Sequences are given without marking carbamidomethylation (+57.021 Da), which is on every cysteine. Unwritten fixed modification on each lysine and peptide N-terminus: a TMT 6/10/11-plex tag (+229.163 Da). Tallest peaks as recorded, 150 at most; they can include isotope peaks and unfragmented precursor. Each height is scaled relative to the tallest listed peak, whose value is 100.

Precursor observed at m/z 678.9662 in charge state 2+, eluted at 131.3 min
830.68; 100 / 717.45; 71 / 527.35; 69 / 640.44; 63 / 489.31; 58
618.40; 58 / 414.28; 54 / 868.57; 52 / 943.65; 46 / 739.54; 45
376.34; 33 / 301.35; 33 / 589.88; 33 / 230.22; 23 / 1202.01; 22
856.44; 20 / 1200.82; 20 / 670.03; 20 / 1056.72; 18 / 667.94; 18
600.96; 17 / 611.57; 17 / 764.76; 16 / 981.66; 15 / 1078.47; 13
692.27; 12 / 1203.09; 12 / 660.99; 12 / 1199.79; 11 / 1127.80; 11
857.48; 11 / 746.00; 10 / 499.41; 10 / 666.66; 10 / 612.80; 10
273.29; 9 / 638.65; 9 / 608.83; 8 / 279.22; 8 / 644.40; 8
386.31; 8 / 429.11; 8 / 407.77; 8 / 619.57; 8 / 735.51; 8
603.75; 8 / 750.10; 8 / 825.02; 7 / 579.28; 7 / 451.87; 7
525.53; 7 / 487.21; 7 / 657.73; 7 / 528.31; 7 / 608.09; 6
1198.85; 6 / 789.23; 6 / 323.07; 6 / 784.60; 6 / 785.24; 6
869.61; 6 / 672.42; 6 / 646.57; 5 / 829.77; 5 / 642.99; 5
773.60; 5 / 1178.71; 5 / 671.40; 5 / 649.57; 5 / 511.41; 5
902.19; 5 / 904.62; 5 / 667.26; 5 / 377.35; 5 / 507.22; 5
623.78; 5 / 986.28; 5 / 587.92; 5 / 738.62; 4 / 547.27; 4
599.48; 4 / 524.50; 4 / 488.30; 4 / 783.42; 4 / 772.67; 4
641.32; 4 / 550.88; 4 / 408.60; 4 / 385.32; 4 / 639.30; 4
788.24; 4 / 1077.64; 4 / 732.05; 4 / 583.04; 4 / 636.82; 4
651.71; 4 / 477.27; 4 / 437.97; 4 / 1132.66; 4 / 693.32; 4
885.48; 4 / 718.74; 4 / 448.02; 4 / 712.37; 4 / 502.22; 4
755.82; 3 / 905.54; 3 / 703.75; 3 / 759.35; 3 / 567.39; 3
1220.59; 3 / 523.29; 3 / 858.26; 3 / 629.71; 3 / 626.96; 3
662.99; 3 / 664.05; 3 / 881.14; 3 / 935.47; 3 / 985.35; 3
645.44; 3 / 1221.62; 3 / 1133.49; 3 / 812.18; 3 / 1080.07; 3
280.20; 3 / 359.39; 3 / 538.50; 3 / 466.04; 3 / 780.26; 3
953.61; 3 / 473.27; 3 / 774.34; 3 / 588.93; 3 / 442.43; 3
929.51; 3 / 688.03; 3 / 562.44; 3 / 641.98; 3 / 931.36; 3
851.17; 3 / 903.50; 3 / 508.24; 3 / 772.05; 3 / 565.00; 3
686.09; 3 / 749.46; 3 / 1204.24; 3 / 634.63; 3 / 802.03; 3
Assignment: ALILVELK
How sure: 0.99
Lower-ranked matches: nothing close
Modified residues: only the fixed ones; Calculated monoisotopic mass: 1355.9158 Da; Matched intensity: 51%; Cleavages seen: 7 of 7; Protein match: Protein kinase domain-containing protein (PAPYR_7951, A0ABQ8UF45); Measured neutral mass: 1355.918 Da; Order taken from the database: none
Assigned peaks:
mz,ion
273.29,a1
301.35,b1
376.34,y1
377.35,y1 isotope
386.31,a2
414.28,b2
489.31,y2
499.41,a3
527.35,b3
528.31,b3 isotope
618.40,y3
619.57,y3 isotope
640.44,b4
641.32,b4 isotope
670.03,p-H2O²⁺
717.45,y4
739.54,b5
830.68,y5
868.57,b6
869.61,b6 isotope
943.65,y6
981.66,b7
1056.72,y7

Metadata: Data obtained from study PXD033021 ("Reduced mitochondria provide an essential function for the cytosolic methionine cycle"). The material is from Paratrimastix pyriformis. Experimental condition: material: cells; tmt channels: differential centrifugation subcellular fractions (LOPIT). Cleavage enzyme: trypsin. Spectra from Orbitrap Fusion, fragmentation method CID. Fragment m/z values are accurate only to about 0.5.